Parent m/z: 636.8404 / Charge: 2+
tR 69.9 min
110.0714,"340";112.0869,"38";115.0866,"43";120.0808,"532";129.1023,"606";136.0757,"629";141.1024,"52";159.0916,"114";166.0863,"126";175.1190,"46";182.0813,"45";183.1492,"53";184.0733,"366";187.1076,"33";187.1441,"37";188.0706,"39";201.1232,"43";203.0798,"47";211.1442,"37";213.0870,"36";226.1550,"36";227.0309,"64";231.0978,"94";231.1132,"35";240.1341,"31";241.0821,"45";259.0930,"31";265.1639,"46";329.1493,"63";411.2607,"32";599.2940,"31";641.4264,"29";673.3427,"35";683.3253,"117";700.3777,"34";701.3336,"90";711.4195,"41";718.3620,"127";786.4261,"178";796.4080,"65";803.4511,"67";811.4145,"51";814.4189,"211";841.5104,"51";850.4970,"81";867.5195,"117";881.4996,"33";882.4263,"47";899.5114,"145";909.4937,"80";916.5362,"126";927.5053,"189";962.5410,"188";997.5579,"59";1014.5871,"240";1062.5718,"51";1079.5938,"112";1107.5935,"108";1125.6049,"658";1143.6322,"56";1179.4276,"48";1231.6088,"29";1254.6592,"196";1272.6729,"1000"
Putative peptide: EEFRRLLYF
Estimated confidence: 0.99
Modified residues: none; Theoretical neutral mass: 1271.6663 Da; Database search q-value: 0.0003; Neutral mass: 1271.666 Da; Residues the ladder does not order: none
Labelled peaks: 166.0863 y1; 329.1493 y2; 711.4195 y5; 867.5195 y6; 1014.5871 y7; 1143.6322 y8; 259.0930 b2; 718.3620 b5; 1107.5935 b8; 850.4970 y6-NH3; 997.5579 y7-NH3; 241.0821 b2-H2O; 701.3336 b5-NH3; 814.4189 b6-NH3; 927.5053 b7-NH3; 231.0978 a2; 1079.5938 a8; 1272.6729 precursor; 112.0869 immonium R-NH3; 120.0808 immonium F; 136.0757 immonium Y

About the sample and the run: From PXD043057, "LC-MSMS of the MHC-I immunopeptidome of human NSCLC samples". The sample is from Homo sapiens. The sample: material: lung tumor tissue; clinical group: non-small cell lung carcinoma; extract: MHC class I immunoprecipitation (W6/32), eluted peptides. No enzymatic digestion preceded the measurement of these peptides. Recorded on orbitrap.